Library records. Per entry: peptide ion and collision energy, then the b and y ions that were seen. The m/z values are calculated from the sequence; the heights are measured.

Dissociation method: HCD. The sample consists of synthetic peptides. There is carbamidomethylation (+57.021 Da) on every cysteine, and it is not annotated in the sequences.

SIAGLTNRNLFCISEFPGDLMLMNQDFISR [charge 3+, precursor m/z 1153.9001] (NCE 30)
Masse 175.119 Int. 232 = y(1)
Masse 201.123 Int. 290 = b(2)
Masse 262.151 Int. 313 = y(2)
Masse 383.198 Int. 204 = y(6)^2
Masse 522.303 Int. 352 = y(4)
Masse 637.330 Int. 190 = y(5)
Masse 674.346 Int. 246 = b(12)^2
Masse 765.389 Int. 338 = y(6)
Masse 774.404 Int. 142 = b(14)^2
Masse 818.895 Int. 615 = y(14)^2
Masse 879.432 Int. 649 = y(7)
Masse 892.429 Int. 224 = y(15)^2
Masse 1010.472 Int. 592 = y(8)
Masse 1040.585 Int. 376 = b(10)
Masse 1123.556 Int. 703 = y(9)
Masse 1187.653 Int. 491 = b(11)
Masse 1254.597 Int. 452 = y(10)
Masse 1347.684 Int. 258 = b(12)
Masse 1367.681 Int. 300 = y(11)
Masse 1460.768 Int. 159 = b(13)
Masse 1636.782 Int. 1000 = y(14)
Masse 1676.842 Int. 252 = b(15)
Masse 1823.911 Int. 242 = b(16)

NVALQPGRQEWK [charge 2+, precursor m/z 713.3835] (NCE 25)
Masse 147.113 Int. 90 = y(1)
Masse 214.119 Int. 345 = b(2)
Masse 285.156 Int. 455 = b(3)
Masse 333.192 Int. 322 = y(2)
Masse 398.240 Int. 286 = b(4)
Masse 514.767 Int. 27 = y(8)^2
Masse 526.298 Int. 140 = b(5)
Masse 571.309 Int. 82 = y(9)^2
Masse 606.828 Int. 399 = y(10)^2
Masse 640.331 Int. 19 = b(11)^2
Masse 656.362 Int. 59 = y(11)^2
Masse 900.469 Int. 1000 = y(7)
Masse 1028.527 Int. 266 = y(8)
Masse 1093.575 Int. 336 = b(10)
Masse 1141.611 Int. 160 = y(9)
Masse 1212.648 Int. 201 = y(10)
Masse 1279.654 Int. 94 = b(11)

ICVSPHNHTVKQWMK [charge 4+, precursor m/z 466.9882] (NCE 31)
Masse 147.113 Int. 584 = y(1)
Masse 274.122 Int. 312 = b(2)
Masse 278.153 Int. 212 = y(2)
Masse 436.893 Int. 133 = y(10)^3
Masse 464.233 Int. 270 = y(3)
Masse 469.243 Int. 420 = y(11)^3
Masse 498.254 Int. 226 = y(12)^3
Masse 529.284 Int. 74 = y(8)^2
Masse 573.280 Int. 262 = b(10)^2
Masse 584.620 Int. 243 = y(14)^3
Masse 586.306 Int. 302 = y(9)^2
Masse 592.291 Int. 268 = y(4)
Masse 637.327 Int. 134 = b(11)^2
Masse 654.835 Int. 831 = y(10)^2
Masse 703.362 Int. 842 = y(11)^2
Masse 720.386 Int. 315 = y(5)
Masse 746.878 Int. 1000 = y(12)^2
Masse 796.412 Int. 193 = y(13)^2
Masse 819.455 Int. 156 = y(6)
Masse 920.502 Int. 147 = y(7)
Masse 1057.561 Int. 140 = y(8)
Masse 1171.604 Int. 176 = y(9)

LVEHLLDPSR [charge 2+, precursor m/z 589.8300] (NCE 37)
Masse 175.119 Int. 108 = y(1)
Masse 213.160 Int. 75 = b(2)
Masse 262.151 Int. 10 = y(2)
Masse 359.204 Int. 1000 = y(3)
Masse 410.732 Int. 2 = b(7)^2
Masse 419.233 Int. 114 = y(7)^2
Masse 474.231 Int. 56 = y(4)
Masse 479.261 Int. 157 = b(4)
Masse 483.754 Int. 23 = y(8)^2
Masse 533.288 Int. 11 = y(9)^2
Masse 587.315 Int. 163 = y(5)
Masse 592.345 Int. 47 = b(5)
Masse 700.399 Int. 188 = y(6)
Masse 705.429 Int. 9 = b(6)
Masse 820.456 Int. 29 = b(7)
Masse 837.458 Int. 75 = y(7)
Masse 966.500 Int. 71 = y(8)
Masse 1065.569 Int. 7 = y(9)

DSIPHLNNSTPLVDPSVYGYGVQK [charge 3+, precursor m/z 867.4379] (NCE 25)
Masse 147.113 Int. 93 = y(1)
Masse 275.171 Int. 53 = y(2)
Masse 431.261 Int. 145 = y(4)
Masse 540.259 Int. 78 = b(10)^2
Masse 549.285 Int. 950 = y(10)^2
Masse 588.786 Int. 146 = b(11)^2
Masse 594.325 Int. 149 = y(5)
Masse 606.798 Int. 145 = y(11)^2
Masse 645.328 Int. 205 = b(12)^2
Masse 651.346 Int. 342 = y(6)
Masse 663.346 Int. 111 = b(6)
Masse 694.862 Int. 109 = b(13)^2
Masse 752.376 Int. 156 = b(14)^2
Masse 761.401 Int. 644 = y(14)^2
Masse 814.409 Int. 568 = y(7)
Masse 855.441 Int. 61 = y(16)^2
Masse 913.478 Int. 119 = y(8)
Masse 978.464 Int. 87 = b(9)
Masse 1000.510 Int. 185 = y(9)
Masse 1079.512 Int. 638 = b(10)
Masse 1097.563 Int. 1000 = y(10)
Masse 1212.589 Int. 582 = y(11)
Masse 1289.648 Int. 132 = b(12)
Masse 1311.658 Int. 208 = y(12)
Masse 1388.717 Int. 128 = b(13)
Masse 1503.744 Int. 225 = b(14)
Masse 1521.795 Int. 131 = y(14)

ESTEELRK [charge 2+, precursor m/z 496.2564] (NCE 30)
Masse 147.113 Int. 301 = y(1)
Masse 217.082 Int. 114 = b(2)
Masse 303.214 Int. 280 = y(2)
Masse 337.695 Int. 115 = y(5)^2
Masse 388.219 Int. 880 = y(6)^2
Masse 416.298 Int. 608 = y(3)
Masse 431.735 Int. 736 = y(7)^2
Masse 545.341 Int. 1000 = y(4)
Masse 674.383 Int. 820 = y(5)
Masse 775.431 Int. 724 = y(6)
Masse 845.400 Int. 84 = b(7)
Masse 862.463 Int. 258 = y(7)

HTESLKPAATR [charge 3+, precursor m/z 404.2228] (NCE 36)
Masse 175.119 Int. 360 = y(1)
Masse 239.114 Int. 232 = b(2)
Masse 258.150 Int. 215 = y(5)^2
Masse 276.167 Int. 26 = y(2)
Masse 347.204 Int. 221 = y(3)
Masse 368.156 Int. 55 = b(3)
Masse 418.241 Int. 568 = y(4)
Masse 455.188 Int. 75 = b(4)
Masse 515.294 Int. 1000 = y(5)
Masse 568.273 Int. 19 = b(5)